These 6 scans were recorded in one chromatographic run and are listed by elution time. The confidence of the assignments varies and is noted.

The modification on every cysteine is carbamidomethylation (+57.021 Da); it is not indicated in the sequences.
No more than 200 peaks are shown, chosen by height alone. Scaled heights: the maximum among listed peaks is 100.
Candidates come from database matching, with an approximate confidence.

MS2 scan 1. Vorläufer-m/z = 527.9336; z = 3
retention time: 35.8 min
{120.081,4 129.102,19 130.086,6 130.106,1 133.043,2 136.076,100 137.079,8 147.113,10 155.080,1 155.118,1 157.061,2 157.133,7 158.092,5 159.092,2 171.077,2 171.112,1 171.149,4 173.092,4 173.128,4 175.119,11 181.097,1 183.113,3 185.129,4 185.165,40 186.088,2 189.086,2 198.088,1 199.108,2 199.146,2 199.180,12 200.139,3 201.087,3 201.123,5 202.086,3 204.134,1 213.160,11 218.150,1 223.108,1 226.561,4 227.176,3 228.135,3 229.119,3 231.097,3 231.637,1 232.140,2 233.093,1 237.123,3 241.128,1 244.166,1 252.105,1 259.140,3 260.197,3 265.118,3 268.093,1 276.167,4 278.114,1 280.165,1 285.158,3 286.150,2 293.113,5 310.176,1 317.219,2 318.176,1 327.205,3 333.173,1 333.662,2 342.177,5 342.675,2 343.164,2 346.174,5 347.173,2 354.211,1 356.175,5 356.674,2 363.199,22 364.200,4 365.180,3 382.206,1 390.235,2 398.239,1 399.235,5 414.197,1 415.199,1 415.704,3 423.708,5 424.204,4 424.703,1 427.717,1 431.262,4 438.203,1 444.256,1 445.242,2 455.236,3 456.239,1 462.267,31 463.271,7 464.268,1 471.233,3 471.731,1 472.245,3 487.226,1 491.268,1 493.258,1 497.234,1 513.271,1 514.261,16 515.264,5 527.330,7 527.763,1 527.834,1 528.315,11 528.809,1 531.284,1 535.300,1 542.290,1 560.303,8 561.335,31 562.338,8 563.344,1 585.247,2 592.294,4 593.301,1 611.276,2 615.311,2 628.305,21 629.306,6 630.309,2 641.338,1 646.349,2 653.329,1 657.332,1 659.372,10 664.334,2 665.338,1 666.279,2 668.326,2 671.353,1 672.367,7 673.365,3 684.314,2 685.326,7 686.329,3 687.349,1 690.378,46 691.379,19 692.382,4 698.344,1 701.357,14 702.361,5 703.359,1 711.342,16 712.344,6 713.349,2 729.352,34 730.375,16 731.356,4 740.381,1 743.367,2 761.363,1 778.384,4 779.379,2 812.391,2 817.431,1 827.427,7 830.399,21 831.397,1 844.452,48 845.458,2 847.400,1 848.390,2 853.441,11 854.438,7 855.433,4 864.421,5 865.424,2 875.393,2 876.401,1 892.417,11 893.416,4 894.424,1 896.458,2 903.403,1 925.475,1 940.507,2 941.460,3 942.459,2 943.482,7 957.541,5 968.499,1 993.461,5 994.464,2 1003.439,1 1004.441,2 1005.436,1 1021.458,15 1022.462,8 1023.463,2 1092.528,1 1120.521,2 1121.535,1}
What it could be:
#1 RELDNTYEVVSTR (0.99)
Mass error: -0.3 ppm
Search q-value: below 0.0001
Peak assignments:
136.076: immonium Y
137.079: immonium Y 13C
158.092: y1-NH3
171.077: internal ST-H2O
171.149: internal VV-CO
175.119: y1
189.086: internal ST
199.146: internal VV
201.123: internal LD-CO
229.119: internal LD
231.637: y4 2+
237.123: internal TY-CO
259.140: y2-NH3
265.118: internal TY
276.167: y2
286.150: b2
293.113: internal YE
343.164: internal LDN
346.174: y3-NH3
356.175: b6-H2O 2+
356.674: b6-H2O 2+ 13C
363.199: y3
364.200: y3 13C
365.180: b6 2+
382.206: b3-NH3
399.235: b3
444.256: y4-H2O
445.242: y4-NH3
462.267: y4
463.271: y4 13C
497.234: b4-NH3
514.261: b4
515.264: b4 13C
561.335: y5
562.338: y5 13C
563.344: y5 13C2
611.276: b5-NH3
628.305: b5
629.306: b5 13C
630.309: b5 13C2
672.367: y6-H2O
673.365: y6-H2O 13C
690.378: y6
691.379: y6 13C
692.382: y6 13C2
701.357: a6
702.361: a6 13C
703.359: a6 13C2
711.342: b6-H2O
712.344: b6-H2O 13C
713.349: b6-H2O 13C2
729.352: b6
853.441: y7
854.438: y7 13C
864.421: a7
865.424: a7 13C
875.393: b7-NH3
876.401: b7-NH3 13C
892.417: b7
893.416: b7 13C
894.424: b7 13C2
993.461: a8
994.464: a8 13C
1003.439: b8-H2O
1004.441: b8-NH3
1005.436: b8-NH3 13C
1021.458: b8
1022.462: b8 13C
1023.463: b8 13C2
1092.528: a9
1120.521: b9

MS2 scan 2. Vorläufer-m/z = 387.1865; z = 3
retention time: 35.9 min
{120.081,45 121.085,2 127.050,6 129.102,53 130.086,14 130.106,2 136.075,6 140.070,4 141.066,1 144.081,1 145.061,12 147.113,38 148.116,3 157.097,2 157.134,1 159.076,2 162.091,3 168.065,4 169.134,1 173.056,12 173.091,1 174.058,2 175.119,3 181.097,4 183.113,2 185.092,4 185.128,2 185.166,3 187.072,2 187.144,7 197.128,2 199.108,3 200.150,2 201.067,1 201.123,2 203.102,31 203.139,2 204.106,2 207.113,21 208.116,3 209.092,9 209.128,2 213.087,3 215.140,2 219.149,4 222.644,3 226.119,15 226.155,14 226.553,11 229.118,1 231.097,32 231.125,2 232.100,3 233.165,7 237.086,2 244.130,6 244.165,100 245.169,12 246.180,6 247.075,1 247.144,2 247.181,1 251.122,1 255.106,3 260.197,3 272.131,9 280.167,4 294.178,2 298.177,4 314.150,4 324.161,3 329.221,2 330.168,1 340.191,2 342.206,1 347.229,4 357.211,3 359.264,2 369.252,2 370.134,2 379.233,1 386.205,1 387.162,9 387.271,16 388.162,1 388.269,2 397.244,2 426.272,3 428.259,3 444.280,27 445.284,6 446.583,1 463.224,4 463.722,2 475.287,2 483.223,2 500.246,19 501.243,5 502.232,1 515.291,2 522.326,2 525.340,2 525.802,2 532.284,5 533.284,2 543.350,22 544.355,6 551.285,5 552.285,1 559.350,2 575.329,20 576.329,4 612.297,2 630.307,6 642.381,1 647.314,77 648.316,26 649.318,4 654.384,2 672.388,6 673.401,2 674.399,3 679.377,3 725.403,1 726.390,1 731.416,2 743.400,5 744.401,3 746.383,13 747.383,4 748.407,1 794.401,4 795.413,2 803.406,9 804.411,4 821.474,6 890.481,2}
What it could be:
#1 SFMDKGEAFK (0.85)
#2 something unlisted (0.15)
Mass error: -0.2 ppm
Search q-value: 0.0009
Peak assignments:
120.081: immonium F
121.085: immonium F 13C
129.102: y1-H2O
130.086: y1-NH3
130.106: y1-H2O 13C
147.113: y1
148.116: y1 13C
183.113: y3 2+
207.113: a2
208.116: a2 13C
294.178: y2
340.191: y6 2+
463.224: y8 2+
463.722: y8 2+ 13C
551.285: y5
552.285: y5 13C
679.377: y6
794.401: y7

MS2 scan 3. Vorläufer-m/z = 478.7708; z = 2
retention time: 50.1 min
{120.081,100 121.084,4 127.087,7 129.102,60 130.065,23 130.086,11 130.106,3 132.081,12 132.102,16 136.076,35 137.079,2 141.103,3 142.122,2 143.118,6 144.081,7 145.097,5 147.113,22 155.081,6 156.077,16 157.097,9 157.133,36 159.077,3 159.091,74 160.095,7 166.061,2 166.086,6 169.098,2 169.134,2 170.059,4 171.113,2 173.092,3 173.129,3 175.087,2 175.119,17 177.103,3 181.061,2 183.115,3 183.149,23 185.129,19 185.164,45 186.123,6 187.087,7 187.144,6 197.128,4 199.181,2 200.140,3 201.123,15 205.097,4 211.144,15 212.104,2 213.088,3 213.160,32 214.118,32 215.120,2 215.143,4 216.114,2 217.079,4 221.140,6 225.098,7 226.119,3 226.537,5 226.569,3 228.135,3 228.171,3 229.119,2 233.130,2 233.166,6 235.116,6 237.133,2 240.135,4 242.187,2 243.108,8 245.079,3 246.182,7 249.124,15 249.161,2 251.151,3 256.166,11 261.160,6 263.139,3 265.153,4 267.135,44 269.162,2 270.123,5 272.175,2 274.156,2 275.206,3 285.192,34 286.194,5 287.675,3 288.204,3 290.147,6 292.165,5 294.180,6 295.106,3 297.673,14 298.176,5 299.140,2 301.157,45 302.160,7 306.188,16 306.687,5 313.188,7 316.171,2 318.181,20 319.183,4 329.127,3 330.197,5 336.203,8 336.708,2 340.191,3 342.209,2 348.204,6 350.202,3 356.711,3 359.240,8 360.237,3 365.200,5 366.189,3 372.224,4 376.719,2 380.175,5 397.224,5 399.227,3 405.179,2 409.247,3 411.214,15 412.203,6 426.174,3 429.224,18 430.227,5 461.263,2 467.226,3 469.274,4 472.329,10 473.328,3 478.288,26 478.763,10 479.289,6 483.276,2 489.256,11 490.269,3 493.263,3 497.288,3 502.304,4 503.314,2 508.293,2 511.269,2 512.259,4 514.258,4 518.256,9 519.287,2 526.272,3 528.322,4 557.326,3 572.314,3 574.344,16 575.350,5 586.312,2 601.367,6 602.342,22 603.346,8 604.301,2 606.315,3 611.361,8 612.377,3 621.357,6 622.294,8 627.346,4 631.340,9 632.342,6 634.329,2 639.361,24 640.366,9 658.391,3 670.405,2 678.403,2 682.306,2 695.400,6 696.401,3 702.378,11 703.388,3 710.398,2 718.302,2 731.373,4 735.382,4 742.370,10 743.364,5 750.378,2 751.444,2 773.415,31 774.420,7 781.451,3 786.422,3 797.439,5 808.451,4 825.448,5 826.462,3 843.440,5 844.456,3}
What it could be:
#1 KYHPIWL (0.50)
#2 something unlisted (0.50)
Peak assignments:
132.102: y1
136.076: immonium Y
137.079: immonium Y 13C
159.091: immonium W
160.095: immonium W 13C
274.156: b2-H2O
292.165: b2
318.181: y2
319.183: y2 13C
411.214: b3-H2O
429.224: b3
430.227: b3 13C
526.272: b4
528.322: y4
611.361: a5
639.361: b5
640.366: b5 13C

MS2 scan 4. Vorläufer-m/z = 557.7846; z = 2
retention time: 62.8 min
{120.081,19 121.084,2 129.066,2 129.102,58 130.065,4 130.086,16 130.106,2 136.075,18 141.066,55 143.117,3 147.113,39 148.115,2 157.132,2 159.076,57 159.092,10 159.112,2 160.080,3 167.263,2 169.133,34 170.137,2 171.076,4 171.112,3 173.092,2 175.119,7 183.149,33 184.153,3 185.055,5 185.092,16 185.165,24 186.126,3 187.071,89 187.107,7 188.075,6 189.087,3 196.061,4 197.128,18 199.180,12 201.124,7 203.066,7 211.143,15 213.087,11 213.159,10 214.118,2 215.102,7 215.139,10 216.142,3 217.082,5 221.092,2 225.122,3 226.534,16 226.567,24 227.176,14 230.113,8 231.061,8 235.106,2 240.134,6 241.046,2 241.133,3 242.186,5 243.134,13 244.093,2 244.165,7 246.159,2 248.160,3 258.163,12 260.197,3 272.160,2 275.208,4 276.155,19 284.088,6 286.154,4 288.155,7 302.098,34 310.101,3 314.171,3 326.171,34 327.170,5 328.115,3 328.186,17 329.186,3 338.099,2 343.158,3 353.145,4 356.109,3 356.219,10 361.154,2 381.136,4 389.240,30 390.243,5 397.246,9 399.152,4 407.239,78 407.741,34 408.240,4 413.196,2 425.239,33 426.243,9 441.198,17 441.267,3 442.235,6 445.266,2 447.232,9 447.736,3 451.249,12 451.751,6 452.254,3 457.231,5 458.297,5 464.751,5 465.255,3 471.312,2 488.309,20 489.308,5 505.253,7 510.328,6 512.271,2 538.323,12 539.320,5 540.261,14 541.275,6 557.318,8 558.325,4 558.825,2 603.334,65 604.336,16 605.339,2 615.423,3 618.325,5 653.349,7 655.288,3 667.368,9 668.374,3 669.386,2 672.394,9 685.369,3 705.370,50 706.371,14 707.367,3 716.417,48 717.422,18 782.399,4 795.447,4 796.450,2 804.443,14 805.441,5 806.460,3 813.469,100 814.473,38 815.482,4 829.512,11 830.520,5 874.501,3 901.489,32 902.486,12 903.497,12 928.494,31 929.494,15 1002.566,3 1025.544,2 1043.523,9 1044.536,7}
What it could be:
#1 ADDPIDVLEK (0.99)
Mass error: -0.6 ppm
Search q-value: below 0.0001
Peak assignments:
129.102: y1-H2O
130.086: y1-NH3
130.106: y1-H2O 13C
147.113: y1
148.115: y1 13C
159.076: a2
160.080: a2 13C
183.149: internal PI-CO
184.153: internal PI-CO 13C
185.092: internal DP-CO
185.165: internal VL-CO
187.071: b2
187.107: internal DV-CO
188.075: b2 13C
203.066: internal DD-CO
211.143: internal PI
213.087: internal DP
213.159: internal VL
215.102: internal DV
215.139: internal LE-CO
216.142: internal LE-CO 13C
225.122: internal LE-H2O
231.061: internal DD
243.134: internal LE
276.155: y2
284.088: b3-H2O
302.098: b3
326.171: internal DPI
328.115: internal DDP
328.186: internal IDV
329.186: internal IDV 13C
381.136: b4-H2O
389.240: y3
390.243: y3 13C
399.152: b4
407.239: y7 2+
407.741: y7 2+ 13C
408.240: y7 2+ 13C2
425.239: internal PIDV
426.243: internal PIDV 13C
441.198: internal DDPI
441.267: internal IDVL
457.231: internal DVLE
464.751: y8 2+
465.255: y8 2+ 13C
488.309: y4
489.308: y4 13C
538.323: internal PIDVL
603.334: y5
604.336: y5 13C
605.339: y5 13C2
667.368: internal PIDVLE
668.374: internal PIDVLE 13C
716.417: y6
717.422: y6 13C
813.469: y7
814.473: y7 13C
815.482: y7 13C2
928.494: y8
929.494: y8 13C
1043.523: y9

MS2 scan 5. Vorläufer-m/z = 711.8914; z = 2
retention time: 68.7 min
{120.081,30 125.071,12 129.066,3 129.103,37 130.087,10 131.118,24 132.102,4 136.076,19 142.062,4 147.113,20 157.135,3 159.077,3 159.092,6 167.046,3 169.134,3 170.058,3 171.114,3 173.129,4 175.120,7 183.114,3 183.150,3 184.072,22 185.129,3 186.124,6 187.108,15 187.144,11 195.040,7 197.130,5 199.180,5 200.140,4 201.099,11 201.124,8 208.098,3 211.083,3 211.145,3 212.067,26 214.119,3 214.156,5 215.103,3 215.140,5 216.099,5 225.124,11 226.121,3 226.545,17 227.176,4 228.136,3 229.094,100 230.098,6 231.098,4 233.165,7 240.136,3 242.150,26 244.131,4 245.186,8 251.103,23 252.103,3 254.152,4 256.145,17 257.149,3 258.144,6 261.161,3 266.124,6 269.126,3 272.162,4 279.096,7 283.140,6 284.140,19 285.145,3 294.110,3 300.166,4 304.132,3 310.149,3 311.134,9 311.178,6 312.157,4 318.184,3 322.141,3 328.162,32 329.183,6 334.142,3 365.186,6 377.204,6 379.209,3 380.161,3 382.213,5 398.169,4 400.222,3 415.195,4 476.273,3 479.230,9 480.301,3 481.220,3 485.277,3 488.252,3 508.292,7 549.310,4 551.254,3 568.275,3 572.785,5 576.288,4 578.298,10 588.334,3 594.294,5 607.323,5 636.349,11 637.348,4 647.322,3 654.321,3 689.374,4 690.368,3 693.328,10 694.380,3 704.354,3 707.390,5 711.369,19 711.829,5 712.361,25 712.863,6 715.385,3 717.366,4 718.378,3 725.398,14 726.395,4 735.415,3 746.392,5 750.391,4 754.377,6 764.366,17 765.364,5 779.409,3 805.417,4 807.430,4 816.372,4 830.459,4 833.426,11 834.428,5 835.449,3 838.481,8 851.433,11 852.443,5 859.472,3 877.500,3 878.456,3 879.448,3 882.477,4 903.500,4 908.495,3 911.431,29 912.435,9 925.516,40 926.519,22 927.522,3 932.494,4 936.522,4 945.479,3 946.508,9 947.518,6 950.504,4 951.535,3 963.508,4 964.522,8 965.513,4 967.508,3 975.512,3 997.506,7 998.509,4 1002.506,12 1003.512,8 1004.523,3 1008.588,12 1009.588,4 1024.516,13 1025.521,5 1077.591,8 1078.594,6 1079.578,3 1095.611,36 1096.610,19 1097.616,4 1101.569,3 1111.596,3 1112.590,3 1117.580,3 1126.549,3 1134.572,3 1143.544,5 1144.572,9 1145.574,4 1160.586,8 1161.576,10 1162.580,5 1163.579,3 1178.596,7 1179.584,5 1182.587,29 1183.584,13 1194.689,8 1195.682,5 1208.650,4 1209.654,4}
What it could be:
#1 NNVSGILHQGGTIL (0.99)
Mass error: +3.9 ppm
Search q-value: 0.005
Peak assignments:
132.102: y1
201.099: a2
211.083: b2-H2O
212.067: b2-NH3
216.099: internal GGT
226.121: internal VSG-H2O
227.176: y2-H2O
229.094: b2
230.098: b2 13C
240.136: internal SGI-H2O
244.131: internal VSG
245.186: y2
254.152: internal GTI-H2O
258.144: internal SGI
272.162: internal GTI
300.166: a3
310.149: b3-H2O
311.134: b3-NH3
328.162: b3
329.183: internal GGTI
379.209: internal LHQ
398.169: b4-NH3
415.195: b4
568.275: b6-NH3
588.334: y6
707.390: y7-H2O
725.398: y7
726.395: y7 13C
835.449: b8
838.481: y8
963.508: b9
1002.506: b10-H2O
1003.512: b10-H2O 13C
1004.523: b10-H2O 13C2
1008.588: y10
1009.588: y10 13C
1095.611: y11
1096.610: y11 13C
1097.616: y11 13C2
1160.586: b12-H2O
1161.576: b12-NH3
1162.580: b12-NH3 13C
1163.579: b12-NH3 13C2
1178.596: b12
1194.689: y12
1195.682: y12 13C

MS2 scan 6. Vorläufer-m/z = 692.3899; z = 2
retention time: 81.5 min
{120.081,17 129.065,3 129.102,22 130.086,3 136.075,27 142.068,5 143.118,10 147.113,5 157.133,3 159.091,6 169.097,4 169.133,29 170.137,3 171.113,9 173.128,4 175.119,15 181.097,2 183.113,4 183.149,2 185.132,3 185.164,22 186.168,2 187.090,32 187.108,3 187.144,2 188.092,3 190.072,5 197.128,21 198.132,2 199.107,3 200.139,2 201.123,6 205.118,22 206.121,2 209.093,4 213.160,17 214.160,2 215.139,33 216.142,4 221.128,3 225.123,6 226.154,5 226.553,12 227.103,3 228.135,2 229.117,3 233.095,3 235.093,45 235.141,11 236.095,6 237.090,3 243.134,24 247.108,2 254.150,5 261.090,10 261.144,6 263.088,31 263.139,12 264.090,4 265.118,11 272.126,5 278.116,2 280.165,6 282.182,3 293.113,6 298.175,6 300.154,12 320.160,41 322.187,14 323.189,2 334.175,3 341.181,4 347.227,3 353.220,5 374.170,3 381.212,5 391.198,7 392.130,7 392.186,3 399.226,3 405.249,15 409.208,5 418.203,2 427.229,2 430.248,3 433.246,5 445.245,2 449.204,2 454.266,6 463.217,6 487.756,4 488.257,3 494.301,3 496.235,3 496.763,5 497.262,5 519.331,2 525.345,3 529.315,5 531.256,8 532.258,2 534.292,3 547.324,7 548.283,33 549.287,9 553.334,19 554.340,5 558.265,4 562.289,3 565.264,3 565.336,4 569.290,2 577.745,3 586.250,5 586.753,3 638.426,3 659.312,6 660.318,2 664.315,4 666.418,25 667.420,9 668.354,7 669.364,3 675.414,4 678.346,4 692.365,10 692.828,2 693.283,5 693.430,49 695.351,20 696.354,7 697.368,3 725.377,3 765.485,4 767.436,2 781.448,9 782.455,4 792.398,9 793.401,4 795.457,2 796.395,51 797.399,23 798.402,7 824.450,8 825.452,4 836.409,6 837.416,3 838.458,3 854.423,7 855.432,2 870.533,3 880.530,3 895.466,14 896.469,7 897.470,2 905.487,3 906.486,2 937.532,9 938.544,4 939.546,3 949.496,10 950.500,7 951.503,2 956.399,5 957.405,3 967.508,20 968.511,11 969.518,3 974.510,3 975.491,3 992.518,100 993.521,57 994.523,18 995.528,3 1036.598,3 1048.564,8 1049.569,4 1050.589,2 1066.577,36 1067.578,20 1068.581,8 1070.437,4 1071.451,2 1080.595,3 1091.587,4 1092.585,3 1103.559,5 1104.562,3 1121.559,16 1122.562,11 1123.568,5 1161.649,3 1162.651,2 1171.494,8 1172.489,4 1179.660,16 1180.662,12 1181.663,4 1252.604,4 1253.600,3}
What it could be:
#1 EIGVDPKDIVLVS (0.99)
Mass error: -0.3 ppm
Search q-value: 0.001
Peak assignments:
187.108: y2-H2O
205.118: y2
206.121: y2 13C
215.139: a2
216.142: a2 13C
225.123: b2-H2O
243.134: b2
300.154: b3
381.212: b4-H2O
399.226: b4
496.235: b5-H2O
836.409: b8-H2O
837.416: b8-H2O 13C
854.423: b8
855.432: b8 13C
870.533: y8
949.496: b9-H2O
950.500: b9-H2O 13C
951.503: b9-H2O 13C2
967.508: b9
968.511: b9 13C
969.518: b9 13C2
1048.564: b10-H2O
1049.569: b10-H2O 13C
1066.577: b10
1067.578: b10 13C
1068.581: b10 13C2
1161.649: b11-H2O
1162.651: b11-H2O 13C
1179.660: b11
1180.662: b11 13C
1181.663: b11 13C2

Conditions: The sample comes from Fervidobacterium pennivorans DSM 9078. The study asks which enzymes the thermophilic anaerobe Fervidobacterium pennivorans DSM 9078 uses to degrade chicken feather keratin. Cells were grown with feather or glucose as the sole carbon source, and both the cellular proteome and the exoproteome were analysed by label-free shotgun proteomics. Proteins were extracted by bead-beating, briefly run into SDS-PAGE as a single band, alkylated and digested with trypsin. Peptides were analysed on an Orbitrap Exploris 480 in data-dependent mode and quantified by spectral counting. Sample conditions: strain: DSM 9078; genome: CP003260. Enzymatic digestion was performed using trypsin. Acquisition instrument: Orbitrap Exploris 480.